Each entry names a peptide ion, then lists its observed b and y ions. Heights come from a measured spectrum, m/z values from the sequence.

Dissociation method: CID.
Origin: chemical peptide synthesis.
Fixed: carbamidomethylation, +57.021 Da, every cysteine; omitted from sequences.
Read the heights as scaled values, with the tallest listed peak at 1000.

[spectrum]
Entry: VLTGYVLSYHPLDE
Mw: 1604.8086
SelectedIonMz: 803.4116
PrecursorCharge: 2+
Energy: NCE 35
# mass/charge;I;annotation
263.087;14;y2
314.207;19;b3
371.229;9;b4
376.171;7;y3
430.693;4;y7 2+
473.224;190;y4
487.235;2;y8 2+
534.292;107;b5
536.769;1;y9 2+
567.303;3;b10 2+
610.283;200;y5
618.301;8;y10 2+
633.361;202;b6
646.812;4;y11 2+
672.372;22;b12 2+
697.335;189;y12 2+
729.885;143;b13 2+
746.445;385;b7
753.877;32;y13 2+
773.346;221;y6
833.477;54;b8
860.378;1000;y7
973.463;521;y8
996.540;85;b9
1072.531;307;y9
1133.599;220;b10
1230.652;2;b11
1235.594;67;y10
1292.616;98;y11
1343.736;32;b12
1393.663;160;y12
1458.763;6;b13
1506.747;2;y13

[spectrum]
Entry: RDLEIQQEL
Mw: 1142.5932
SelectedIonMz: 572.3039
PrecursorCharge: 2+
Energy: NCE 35
# mass/charge;I;annotation
261.145;53;y2
272.135;9;b2
314.177;4;b5 2+
378.206;16;b6 2+
385.219;28;b3
389.203;104;y3
442.235;76;b7 2+
506.757;1000;b8 2+
514.262;105;b4
517.262;173;y4
627.346;327;b5
630.346;64;y5
755.405;300;b6
759.388;11;y6
872.472;4;y7
883.463;217;b7
1012.506;61;b8

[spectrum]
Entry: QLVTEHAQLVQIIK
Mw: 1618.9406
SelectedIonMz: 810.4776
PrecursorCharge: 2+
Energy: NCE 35
# mass/charge;I;annotation
242.150;87;b2
260.197;165;y2
341.218;208;b3
373.281;155;y3
390.206;17;b7 2+
421.279;40;y7 2+
442.266;30;b4
454.235;86;b8 2+
501.340;471;y4
510.777;53;b9 2+
525.327;179;y9 2+
560.311;57;b10 2+
571.309;61;b5
589.848;64;y10 2+
600.408;405;y5
624.341;442;b11 2+
640.372;528;y11 2+
680.883;309;b12 2+
689.906;934;y12 2+
708.367;204;b6
713.492;296;y6
737.425;243;b13 2+
746.448;354;y13 2+
779.405;424;b7
841.551;510;y7
907.463;178;b8
912.588;770;y8
1020.547;215;b9
1049.647;1000;y9
1119.616;586;b10
1178.689;299;y10
1247.674;201;b11
1279.737;600;y11
1360.758;233;b12
1378.805;109;y12
1473.842;459;b13
1491.889;63;y13

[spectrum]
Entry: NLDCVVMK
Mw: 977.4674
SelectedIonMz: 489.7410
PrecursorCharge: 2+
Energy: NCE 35
# mass/charge;I;annotation
147.113;14;y1
228.134;217;b2
278.153;55;y2
343.161;26;b3
376.177;4;y6 2+
377.222;33;y3
432.720;133;y7 2+
476.290;18;y4
503.192;7;b4
602.260;10;b5
636.321;94;y5
701.329;41;b6
751.348;1000;y6
832.369;54;b7
864.432;15;y7

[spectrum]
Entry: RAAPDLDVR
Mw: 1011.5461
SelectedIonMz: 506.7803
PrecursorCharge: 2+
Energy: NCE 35
# mass/charge;I;annotation
175.119;52;y1
228.146;4;b2
251.653;1;y4 2+
256.135;10;b5 2+
274.187;943;y2
299.183;4;b3
309.166;1;y5 2+
357.693;1;y6 2+
370.190;1;b7 2+
389.214;2;y3
393.211;1;y7 2+
396.235;5;b4
419.725;2;b8 2+
502.298;8;y4
511.262;26;b5
617.325;1;y5
624.346;5;b6
714.378;4;y6
739.373;1000;b7
785.415;4;y7
838.442;16;b8
856.452;9;y8

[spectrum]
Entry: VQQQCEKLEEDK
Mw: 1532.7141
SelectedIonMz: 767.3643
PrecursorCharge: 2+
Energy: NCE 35
# mass/charge;I;annotation
228.134;161;b2
262.140;475;y2
356.193;169;b3
391.182;318;y3
451.213;5;b7 2+
484.251;135;b4
507.755;16;b8 2+
520.225;624;y4
525.742;25;y8 2+
572.277;81;b9 2+
589.772;10;y9 2+
633.309;846;y5
636.798;155;b10 2+
653.801;899;y10 2+
694.312;207;b11 2+
717.830;455;y11 2+
761.404;213;y6
773.325;99;b6
890.447;359;y7
901.420;167;b7
1014.504;630;b8
1050.477;1000;y8
1143.546;884;b9
1178.536;552;y9
1272.589;862;b10
1306.594;802;y10
1387.616;603;b11
1434.653;5;y11

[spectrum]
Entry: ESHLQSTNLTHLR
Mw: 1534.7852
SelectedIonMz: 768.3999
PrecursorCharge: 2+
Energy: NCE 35
# mass/charge;I;annotation
288.203;74;y2
354.141;187;b3
377.222;5;y6 2+
392.185;4;b7 2+
425.262;198;y3
449.207;159;b8 2+
467.225;206;b4
471.262;10;y8 2+
526.310;325;y4
535.291;9;y9 2+
556.273;12;b10 2+
591.833;84;y10 2+
595.283;259;b5
624.802;3;b11 2+
639.394;141;y5
660.363;1000;y11 2+
681.344;27;b12 2+
682.315;71;b6
703.879;460;y12 2+
753.437;208;y6
783.363;20;b7
854.484;258;y7
897.406;62;b8
941.516;866;y8
1010.490;146;b9
1069.575;978;y9
1111.538;103;b10
1182.659;378;y10
1248.597;70;b11
1319.718;6;y11
1361.681;95;b12
1406.750;4;y12

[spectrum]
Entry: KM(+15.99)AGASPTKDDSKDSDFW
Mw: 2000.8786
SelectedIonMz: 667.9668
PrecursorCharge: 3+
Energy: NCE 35
# mass/charge;I;annotation
205.097;97;y1
238.120;2;b5 2+
276.138;36;b2
330.163;15;b7 2+
347.175;25;b3
352.166;208;y2
380.687;16;b8 2+
399.177;4;y6 2+
404.196;14;b4
444.734;31;b9 2+
467.193;17;y3
475.233;58;b5
500.206;60;y8 2+
502.247;295;b10 2+
554.225;45;y4
557.720;69;y9 2+
559.761;279;b11 2+
562.265;168;b6
603.277;75;b12 2+
621.767;174;y10 2+
659.318;141;b7
669.251;1;y5
672.291;7;y11 2+
720.818;98;y12 2+
724.838;141;b14 2+
760.366;281;b8
764.334;76;y13 2+
768.354;105;b15 2+
797.346;47;y6
799.852;37;y14 2+
825.867;565;b16 2+
828.363;130;y15 2+
863.881;361;y16 2+
884.378;253;y7
888.461;100;b9
899.402;846;b17 2+
937.399;1000;y17 2+
999.405;300;y8
1003.488;27;b10
1114.432;405;y9
1118.515;22;b11
1205.547;8;b12
1242.527;28;y10
1343.575;10;y11
1440.628;12;y12
1448.669;1;b14
1527.660;4;y13
1598.697;1;y14